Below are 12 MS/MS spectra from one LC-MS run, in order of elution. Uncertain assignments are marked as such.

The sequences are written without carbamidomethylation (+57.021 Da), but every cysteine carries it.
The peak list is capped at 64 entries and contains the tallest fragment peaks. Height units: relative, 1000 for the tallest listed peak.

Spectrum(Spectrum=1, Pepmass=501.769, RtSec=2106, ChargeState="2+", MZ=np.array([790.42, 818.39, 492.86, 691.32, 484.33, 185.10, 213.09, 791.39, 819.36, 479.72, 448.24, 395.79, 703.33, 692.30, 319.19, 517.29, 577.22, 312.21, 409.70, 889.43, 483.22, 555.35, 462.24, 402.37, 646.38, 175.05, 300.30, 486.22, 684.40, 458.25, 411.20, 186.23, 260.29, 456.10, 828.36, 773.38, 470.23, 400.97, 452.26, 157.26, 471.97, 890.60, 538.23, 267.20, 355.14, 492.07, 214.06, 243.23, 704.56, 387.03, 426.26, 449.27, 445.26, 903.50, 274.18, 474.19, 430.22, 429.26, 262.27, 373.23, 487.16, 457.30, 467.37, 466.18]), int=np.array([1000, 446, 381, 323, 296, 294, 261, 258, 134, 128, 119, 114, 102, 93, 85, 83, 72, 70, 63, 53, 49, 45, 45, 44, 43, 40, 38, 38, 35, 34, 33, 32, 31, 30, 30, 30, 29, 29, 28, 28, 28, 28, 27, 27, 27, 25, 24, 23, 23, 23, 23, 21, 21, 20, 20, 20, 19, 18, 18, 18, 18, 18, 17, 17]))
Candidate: VIVNEEGSR (90%)
Calculated monoisotopic mass: 1001.5142 Da; Backbone bonds with an ion: 7 of 8; Order not fixed by the main ion series: G7-S8
Labelled peaks: y7 = 790.42 | precursor-H2O(2+) = 492.86 | y6 = 691.32 | a2 = 185.10 | b2 = 213.09 | y7 M+1 = 791.39 | y4 = 448.24 | y7(2+) = 395.79 | y6 M+1 = 692.30 | y3 = 319.19 | y5 = 577.22 | b3 = 312.21 | b5 = 555.35 | y1 = 175.05 | b6 = 684.40 | b8 = 828.36 | y7-NH3 = 773.38 | y8(2+) = 452.26 | b5-NH3 = 538.23 | b4 = 426.26 | y4 M+1 = 449.27 | y8 = 903.50 | y4-H2O = 430.22

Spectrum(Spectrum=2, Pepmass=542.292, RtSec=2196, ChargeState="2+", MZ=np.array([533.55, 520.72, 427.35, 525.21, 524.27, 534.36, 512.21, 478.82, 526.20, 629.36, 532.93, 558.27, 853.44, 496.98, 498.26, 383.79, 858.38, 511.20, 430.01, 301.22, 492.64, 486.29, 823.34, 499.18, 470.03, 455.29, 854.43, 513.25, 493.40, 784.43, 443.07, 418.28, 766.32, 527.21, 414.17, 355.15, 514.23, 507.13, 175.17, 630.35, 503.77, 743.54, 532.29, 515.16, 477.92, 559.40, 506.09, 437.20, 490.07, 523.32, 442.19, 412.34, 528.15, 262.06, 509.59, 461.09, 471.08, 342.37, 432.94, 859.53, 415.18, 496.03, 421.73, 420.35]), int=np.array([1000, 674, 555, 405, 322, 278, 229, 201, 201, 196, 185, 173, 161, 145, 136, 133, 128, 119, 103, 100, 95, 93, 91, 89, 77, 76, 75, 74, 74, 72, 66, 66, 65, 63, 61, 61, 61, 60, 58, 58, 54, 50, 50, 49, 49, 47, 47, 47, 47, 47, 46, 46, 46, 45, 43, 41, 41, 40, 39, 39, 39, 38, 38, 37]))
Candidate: VMSHANAVVR (99%)
Calculated monoisotopic mass: 1082.5655 Da; Backbone bonds with an ion: 6 of 9; Order not fixed by the main ion series: N6-V9
Labelled peaks: precursor-H2O(2+) = 533.55 | y8(2+) = 427.35 | y6 = 629.36 | y5 = 558.27 | y8 = 853.44 | a5 = 498.26 | y7(2+) = 383.79 | y9(2+) = 492.64 | y8 M+1 = 854.43 | y7 = 766.32 | y3-H2O = 355.15 | y1 = 175.17 | y6 M+1 = 630.35 | y5 M+1 = 559.40 | b4-H2O = 437.20

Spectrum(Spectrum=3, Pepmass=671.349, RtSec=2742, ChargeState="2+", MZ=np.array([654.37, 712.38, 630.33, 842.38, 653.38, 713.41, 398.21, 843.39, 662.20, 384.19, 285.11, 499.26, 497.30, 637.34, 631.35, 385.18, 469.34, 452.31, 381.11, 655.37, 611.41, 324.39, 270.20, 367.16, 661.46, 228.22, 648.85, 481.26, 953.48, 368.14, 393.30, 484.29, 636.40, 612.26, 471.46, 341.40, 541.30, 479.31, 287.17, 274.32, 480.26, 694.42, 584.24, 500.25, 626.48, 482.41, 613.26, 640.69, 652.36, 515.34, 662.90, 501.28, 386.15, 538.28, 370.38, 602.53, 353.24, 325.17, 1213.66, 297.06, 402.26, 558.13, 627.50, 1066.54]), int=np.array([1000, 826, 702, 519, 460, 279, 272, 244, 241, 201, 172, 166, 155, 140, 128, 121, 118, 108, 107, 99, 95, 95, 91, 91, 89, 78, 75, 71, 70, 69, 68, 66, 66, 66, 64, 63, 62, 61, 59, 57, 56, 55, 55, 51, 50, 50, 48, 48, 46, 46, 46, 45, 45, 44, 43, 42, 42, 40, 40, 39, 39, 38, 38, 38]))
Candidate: KGTEVDPPELEK (99%)
Calculated monoisotopic mass: 1340.6824 Da; Backbone bonds with an ion: 6 of 11; Order not fixed by the main ion series: G2-T3, E4-V5, P7-E9, E11-K12
Labelled peaks: y6 = 712.38 | b6 = 630.33 | y6 M+1 = 713.41 | b4-H2O = 398.21 | precursor-H2O(2+) = 662.20 | b5-H2O = 497.30 | b6 M+1 = 631.35 | b3-NH3 = 270.20 | b9 = 953.48 | b3 = 287.17 | y6-H2O = 694.42 | b5 = 515.34 | y11 = 1213.66 | b10 = 1066.54

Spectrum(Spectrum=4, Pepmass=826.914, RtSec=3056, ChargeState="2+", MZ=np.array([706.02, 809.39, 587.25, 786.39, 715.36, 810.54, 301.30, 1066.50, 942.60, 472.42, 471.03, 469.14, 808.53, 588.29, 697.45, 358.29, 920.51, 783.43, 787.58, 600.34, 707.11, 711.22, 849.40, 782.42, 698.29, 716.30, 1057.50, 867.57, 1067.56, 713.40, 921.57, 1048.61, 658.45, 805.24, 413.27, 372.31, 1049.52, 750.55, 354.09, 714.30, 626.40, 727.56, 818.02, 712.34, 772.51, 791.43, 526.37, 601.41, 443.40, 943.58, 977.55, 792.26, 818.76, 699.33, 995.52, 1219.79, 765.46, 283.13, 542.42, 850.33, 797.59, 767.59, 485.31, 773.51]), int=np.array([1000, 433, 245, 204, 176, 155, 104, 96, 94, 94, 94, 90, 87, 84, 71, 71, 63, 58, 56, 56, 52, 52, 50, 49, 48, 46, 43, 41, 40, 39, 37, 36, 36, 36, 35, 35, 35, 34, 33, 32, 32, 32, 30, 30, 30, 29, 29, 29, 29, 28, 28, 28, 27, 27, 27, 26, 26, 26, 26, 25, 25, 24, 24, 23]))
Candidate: ELPQQDGVAGAPDEVK (99%)
Calculated monoisotopic mass: 1651.8053 Da; Backbone bonds with an ion: 7 of 15; Order not fixed by the main ion series: E1-L2, P3-Q5, G7-V8, P12-K16
Labelled peaks: y14(2+) = 706.02 | y5 = 587.25 | y8 = 786.39 | y7 = 715.36 | b11 = 1066.50 | y10 = 942.60 | y5 M+1 = 588.29 | b9-H2O = 920.51 | y8 M+1 = 787.58 | b6 = 711.22 | b8-H2O = 849.40 | y7 M+1 = 716.30 | y11 = 1057.50 | b11 M+1 = 1067.56 | b9-H2O M+1 = 921.57 | y6 = 658.45 | b6 M+1 = 712.34 | y10 M+1 = 943.58 | b10-H2O = 977.55 | b10 = 995.52

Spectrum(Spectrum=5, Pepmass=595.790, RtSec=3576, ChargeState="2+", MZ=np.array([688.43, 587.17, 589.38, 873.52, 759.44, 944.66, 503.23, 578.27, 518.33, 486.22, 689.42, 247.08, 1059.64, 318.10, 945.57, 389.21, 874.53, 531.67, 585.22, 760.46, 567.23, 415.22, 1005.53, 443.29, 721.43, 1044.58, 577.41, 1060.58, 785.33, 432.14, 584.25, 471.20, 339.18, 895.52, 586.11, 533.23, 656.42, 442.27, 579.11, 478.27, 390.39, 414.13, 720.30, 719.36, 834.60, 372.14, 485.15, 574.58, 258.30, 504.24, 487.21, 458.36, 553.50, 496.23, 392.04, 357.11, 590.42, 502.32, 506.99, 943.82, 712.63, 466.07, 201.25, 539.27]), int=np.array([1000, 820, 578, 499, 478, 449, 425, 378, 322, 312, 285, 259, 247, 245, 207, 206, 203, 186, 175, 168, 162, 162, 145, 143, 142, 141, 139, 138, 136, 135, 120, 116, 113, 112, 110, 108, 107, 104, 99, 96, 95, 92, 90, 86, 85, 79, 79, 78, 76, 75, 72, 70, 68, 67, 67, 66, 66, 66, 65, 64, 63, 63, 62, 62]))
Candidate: MDANAVAELEK (99%)
Calculated monoisotopic mass: 1189.5649 Da; Backbone bonds with an ion: 9 of 10; Order not fixed by the main ion series: L9-E10
Labelled peaks: y6 = 688.43 | precursor-H2O(2+) = 587.17 | y5 = 589.38 | y8 = 873.52 | y7 = 759.44 | y9 = 944.66 | b5 = 503.23 | y4 = 518.33 | b5-NH3 = 486.22 | y6 M+1 = 689.42 | b2 = 247.08 | y10 = 1059.64 | b3 = 318.10 | y9 M+1 = 945.57 | y3 = 389.21 | y8 M+1 = 874.53 | b6-NH3 = 585.22 | y7 M+1 = 760.46 | b4-NH3 = 415.22 | b10 = 1044.58 | y10 M+1 = 1060.58 | b8-NH3 = 785.33 | b4 = 432.14 | b6-H2O = 584.25 | b4-H2O = 414.13 | b5-H2O = 485.15 | y2-H2O = 258.30 | b5 M+1 = 504.24 | b5-NH3 M+1 = 487.21 | y5 M+1 = 590.42

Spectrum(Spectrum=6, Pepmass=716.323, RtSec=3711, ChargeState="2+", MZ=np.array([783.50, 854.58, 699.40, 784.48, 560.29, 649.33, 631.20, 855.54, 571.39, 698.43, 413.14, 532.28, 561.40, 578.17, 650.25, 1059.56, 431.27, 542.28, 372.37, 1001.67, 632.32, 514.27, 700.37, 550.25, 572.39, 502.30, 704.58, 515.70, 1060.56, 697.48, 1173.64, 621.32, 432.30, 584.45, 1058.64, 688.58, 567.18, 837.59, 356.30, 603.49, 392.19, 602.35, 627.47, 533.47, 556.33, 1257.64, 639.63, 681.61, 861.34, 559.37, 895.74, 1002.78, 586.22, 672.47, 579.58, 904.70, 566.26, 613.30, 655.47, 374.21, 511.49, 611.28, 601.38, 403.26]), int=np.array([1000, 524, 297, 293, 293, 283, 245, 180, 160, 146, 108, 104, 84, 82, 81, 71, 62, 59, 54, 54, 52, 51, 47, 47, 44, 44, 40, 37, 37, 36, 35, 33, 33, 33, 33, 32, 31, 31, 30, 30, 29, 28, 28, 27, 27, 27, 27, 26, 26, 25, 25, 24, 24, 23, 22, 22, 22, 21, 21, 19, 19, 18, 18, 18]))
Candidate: EEDGFAPDPDAIR (99%)
Calculated monoisotopic mass: 1430.6314 Da; Backbone bonds with an ion: 7 of 12; Order not fixed by the main ion series: P7-D8, P9-I12
Labelled peaks: y7 = 783.50 | y8 = 854.58 | y7 M+1 = 784.48 | b5-H2O = 560.29 | b6 = 649.33 | b6-H2O = 631.20 | y8 M+1 = 855.54 | y5 = 571.39 | b4-H2O = 413.14 | b5-H2O M+1 = 561.40 | b5 = 578.17 | b6 M+1 = 650.25 | b4 = 431.27 | y9 = 1001.67 | b6-H2O M+1 = 632.32 | a5 = 550.25 | y5 M+1 = 572.39 | y11 = 1173.64 | a6 = 621.32 | y10 = 1058.64 | y8-NH3 = 837.59 | b3-H2O = 356.30 | b12 = 1257.64 | b8 = 861.34 | y9 M+1 = 1002.78 | b3 = 374.21 | a4 = 403.26

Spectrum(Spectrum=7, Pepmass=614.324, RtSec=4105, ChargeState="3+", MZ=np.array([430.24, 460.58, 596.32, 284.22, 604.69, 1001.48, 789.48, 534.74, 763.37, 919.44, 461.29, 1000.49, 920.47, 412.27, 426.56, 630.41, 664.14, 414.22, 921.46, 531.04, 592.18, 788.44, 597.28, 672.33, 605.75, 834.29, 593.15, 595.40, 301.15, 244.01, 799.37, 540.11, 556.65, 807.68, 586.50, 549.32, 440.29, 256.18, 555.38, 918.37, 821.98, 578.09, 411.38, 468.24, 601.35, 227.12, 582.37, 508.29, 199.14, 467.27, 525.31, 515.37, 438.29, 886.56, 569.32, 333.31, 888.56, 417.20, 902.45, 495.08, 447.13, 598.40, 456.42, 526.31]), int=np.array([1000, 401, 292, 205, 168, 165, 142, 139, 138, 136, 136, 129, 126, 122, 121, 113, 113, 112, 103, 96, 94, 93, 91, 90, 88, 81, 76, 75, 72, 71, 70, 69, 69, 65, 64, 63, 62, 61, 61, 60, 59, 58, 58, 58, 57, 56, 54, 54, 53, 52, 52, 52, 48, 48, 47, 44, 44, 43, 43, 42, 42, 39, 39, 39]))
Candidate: VVAGVGVPQVTAVDDCVR (98%)
Calculated monoisotopic mass: 1839.9513 Da; Backbone bonds with an ion: 6 of 17; Order not fixed by the main ion series: A3-V7, P8-Q9, V10-A12, D15-R18
Labelled peaks: b9-H2O = 789.48 | y6 = 763.37 | y11(2+) = 630.41 | y5 = 664.14 | b12-H2O(2+) = 531.04 | y7 or b17(2+) = 834.29 | b9 = 807.68 | y4 = 549.32 | y2-H2O = 256.18 | y16(2+) = 821.98 | b7 = 582.37 | b2 = 199.14 | b10-H2O = 888.56 | y3-NH3 = 417.20

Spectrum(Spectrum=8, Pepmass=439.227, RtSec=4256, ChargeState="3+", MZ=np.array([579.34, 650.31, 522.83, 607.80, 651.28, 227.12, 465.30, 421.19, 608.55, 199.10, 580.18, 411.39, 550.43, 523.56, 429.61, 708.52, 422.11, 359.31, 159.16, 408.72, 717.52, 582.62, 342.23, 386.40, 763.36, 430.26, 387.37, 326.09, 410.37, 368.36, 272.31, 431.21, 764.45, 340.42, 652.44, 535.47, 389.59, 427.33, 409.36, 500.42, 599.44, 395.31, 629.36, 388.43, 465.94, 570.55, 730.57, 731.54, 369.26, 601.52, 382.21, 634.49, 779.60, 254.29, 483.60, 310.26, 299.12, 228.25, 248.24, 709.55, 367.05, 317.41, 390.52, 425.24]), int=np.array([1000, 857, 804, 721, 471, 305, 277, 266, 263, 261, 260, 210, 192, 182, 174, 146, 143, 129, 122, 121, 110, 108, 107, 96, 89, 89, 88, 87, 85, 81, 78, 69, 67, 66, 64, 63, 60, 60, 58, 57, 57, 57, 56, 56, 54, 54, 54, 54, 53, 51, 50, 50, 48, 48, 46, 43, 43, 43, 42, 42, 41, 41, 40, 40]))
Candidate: TGLDLVFEHER (75%) or TGLDIVFEHER (25%)
These differ only by I and L, which have the same mass.
Labelled peaks, taking the likeliest candidate: y9(2+) = 579.34 | y8(2+) = 522.83 | y10(2+) = 607.80 | y7(2+) = 465.30 | y5(2+) = 359.31 | b2 = 159.16 | y6(2+) = 408.72 | y5 = 717.52 | b3 = 272.31 | b5 = 500.42

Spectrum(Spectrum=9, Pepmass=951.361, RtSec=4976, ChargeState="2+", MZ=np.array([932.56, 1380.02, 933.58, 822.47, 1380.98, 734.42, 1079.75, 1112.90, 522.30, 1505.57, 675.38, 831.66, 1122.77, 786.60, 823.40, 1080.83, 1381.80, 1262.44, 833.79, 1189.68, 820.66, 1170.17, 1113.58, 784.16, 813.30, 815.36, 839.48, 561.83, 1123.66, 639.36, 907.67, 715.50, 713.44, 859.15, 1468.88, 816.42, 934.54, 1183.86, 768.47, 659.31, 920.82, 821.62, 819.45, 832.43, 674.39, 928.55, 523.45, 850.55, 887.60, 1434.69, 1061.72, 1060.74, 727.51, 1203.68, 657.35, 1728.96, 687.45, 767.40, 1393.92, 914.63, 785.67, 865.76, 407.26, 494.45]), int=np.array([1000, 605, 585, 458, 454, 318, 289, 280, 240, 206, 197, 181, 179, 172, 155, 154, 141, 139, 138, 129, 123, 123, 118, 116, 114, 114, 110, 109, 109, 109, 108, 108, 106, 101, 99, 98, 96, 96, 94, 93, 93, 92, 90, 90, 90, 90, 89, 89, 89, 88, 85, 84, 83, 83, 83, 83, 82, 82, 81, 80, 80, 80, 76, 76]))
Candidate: DLPAGGGMGGMGGMGGMGGM(ox)GM (35%) or DLPAGGGMGGMGGMGGM(ox)GGMGM (15%)
The peaks do not settle the modification site.
Labelled peaks, taking the likeliest candidate: y18 = 1505.57 | b14 = 1189.68 | b10 = 813.30 | y8 = 713.44 | b17 = 1434.69 | y14 = 1203.68 | a10 = 785.67 | b6-NH3 = 494.45

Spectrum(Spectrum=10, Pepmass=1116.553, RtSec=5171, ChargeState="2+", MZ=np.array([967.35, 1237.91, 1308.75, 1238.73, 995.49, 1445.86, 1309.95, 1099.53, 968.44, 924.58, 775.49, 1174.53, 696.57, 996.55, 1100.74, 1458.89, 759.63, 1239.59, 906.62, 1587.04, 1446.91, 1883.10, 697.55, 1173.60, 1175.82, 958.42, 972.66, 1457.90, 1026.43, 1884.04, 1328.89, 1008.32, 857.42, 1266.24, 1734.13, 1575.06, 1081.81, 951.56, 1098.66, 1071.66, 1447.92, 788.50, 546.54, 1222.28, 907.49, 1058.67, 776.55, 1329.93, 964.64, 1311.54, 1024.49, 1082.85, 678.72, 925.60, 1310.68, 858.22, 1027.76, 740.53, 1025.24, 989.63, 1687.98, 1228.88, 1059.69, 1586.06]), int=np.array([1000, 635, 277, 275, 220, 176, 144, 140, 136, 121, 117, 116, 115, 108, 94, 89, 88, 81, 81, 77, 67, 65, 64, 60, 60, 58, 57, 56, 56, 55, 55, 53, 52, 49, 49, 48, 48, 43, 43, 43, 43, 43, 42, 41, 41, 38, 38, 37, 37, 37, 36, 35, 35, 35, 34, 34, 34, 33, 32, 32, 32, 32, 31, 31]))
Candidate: AIDPNFEHAPSFFGGVGNLSR (90%)
Calculated monoisotopic mass: 2231.0760 Da; Backbone bonds with an ion: 7 of 20; Order not fixed by the main ion series: A1-D3, P4-E7, P10-F12, G14-V16, G17-R21
Labelled peaks: y18(2+) = 967.35 | y12 = 1237.91 | y13 = 1308.75 | y12 M+1 = 1238.73 | b9 = 995.49 | y14 = 1445.86 | y13 M+1 = 1309.95 | b8 = 924.58 | b9 M+1 = 996.55 | y8 = 759.63 | y9 = 906.62 | y14 M+1 = 1446.91 | y5 = 546.54 | b8 M+1 = 925.60

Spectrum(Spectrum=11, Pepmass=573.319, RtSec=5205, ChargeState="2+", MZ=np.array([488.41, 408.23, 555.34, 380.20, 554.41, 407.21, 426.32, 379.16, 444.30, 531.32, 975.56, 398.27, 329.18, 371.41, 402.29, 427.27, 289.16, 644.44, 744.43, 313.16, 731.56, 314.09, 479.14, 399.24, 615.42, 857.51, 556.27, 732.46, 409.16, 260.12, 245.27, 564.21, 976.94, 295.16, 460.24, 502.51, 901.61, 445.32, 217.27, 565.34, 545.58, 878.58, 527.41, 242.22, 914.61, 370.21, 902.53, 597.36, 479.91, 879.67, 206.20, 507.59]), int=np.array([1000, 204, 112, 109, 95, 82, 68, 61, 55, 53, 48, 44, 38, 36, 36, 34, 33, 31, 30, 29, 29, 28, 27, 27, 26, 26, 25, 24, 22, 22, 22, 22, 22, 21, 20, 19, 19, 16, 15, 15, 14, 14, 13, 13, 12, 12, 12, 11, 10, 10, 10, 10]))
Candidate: GLPFSLELGGR (99%)
Calculated monoisotopic mass: 1144.6241 Da; Backbone bonds with an ion: 6 of 10; Order not fixed by the main ion series: G1-L2, P3-F4, G9-R11
Labelled peaks: y9(2+) = 488.41 | y5 = 531.32 | y9 = 975.56 | b4-NH3 = 398.27 | y4 = 402.29 | y3 = 289.16 | y6 = 644.44 | b7 = 744.43 | y7 = 731.56 | b6 = 615.42 | b8 = 857.51

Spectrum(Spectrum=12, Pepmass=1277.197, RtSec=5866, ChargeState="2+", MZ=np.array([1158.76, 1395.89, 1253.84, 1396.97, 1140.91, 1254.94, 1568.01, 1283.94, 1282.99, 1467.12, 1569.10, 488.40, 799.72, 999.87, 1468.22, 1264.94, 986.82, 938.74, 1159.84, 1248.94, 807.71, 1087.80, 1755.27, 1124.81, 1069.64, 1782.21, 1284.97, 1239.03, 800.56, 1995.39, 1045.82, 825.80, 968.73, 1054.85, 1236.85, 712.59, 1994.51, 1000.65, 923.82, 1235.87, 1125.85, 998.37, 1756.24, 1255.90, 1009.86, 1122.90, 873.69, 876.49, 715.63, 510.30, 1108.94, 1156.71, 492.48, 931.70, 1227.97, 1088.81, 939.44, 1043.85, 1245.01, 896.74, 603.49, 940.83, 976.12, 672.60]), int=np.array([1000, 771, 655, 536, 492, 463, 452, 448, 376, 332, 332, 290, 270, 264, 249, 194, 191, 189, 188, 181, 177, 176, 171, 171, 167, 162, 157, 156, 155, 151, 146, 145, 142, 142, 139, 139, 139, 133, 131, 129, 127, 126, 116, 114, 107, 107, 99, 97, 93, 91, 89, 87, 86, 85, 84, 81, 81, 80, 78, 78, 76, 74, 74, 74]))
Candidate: IAFDLPDTLTAIPGESLPVDITVR (90%)
Calculated monoisotopic mass: 2552.3738 Da; Backbone bonds with an ion: 11 of 23; Order not fixed by the main ion series: I1-L5, P6-D7, P13-E15, S16-L17, P18-V19, I21-R24
Labelled peaks: b11 = 1158.76 | y13 = 1395.89 | b12-H2O = 1253.84 | y13 M+1 = 1396.97 | b11-H2O = 1140.91 | b12-H2O M+1 = 1254.94 | y15 = 1568.01 | y12 = 1282.99 | y14 = 1467.12 | y15 M+1 = 1569.10 | y4 = 488.40 | y7 = 799.72 | y9 = 999.87 | y14 M+1 = 1468.22 | y12-H2O = 1264.94 | b9 = 986.82 | b11 M+1 = 1159.84 | b10 = 1087.80 | b17 = 1755.27 | b10-H2O = 1069.64 | y17 = 1782.21 | y7 M+1 = 800.56 | y19 M+1 = 1995.39 | b9-H2O = 968.73 | y19 = 1994.51 | b17 M+1 = 1756.24 | b8 = 873.69 | b10 M+1 = 1088.81 | y5 = 603.49

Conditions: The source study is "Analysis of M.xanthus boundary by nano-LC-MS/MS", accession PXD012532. The biological material was derived from Myxococcus xanthus DK 1622. Proteomics of Myxococcus xanthus colony boundaries formed between wild-type DK1622 and the incompatible immunity mutant ΔMXAN_0049 on agar plates. Cells from the boundary zone are compared with cells from non-boundary interaction zones (DK1622 against DK1622 and ΔMXAN_0049 against ΔMXAN_0049), with three biological replicates each. Experimental condition: strain: DK1622; material: colony cells from interaction zone; medium: CTT agar (1.5%); pairing: wild type with wild type (non-boundary); genotype: wild type. Protease: trypsin. Instrument: LTQ Orbitrap Velos, CID. Low-resolution MS/MS; allow 0.5 m/z on fragment masses.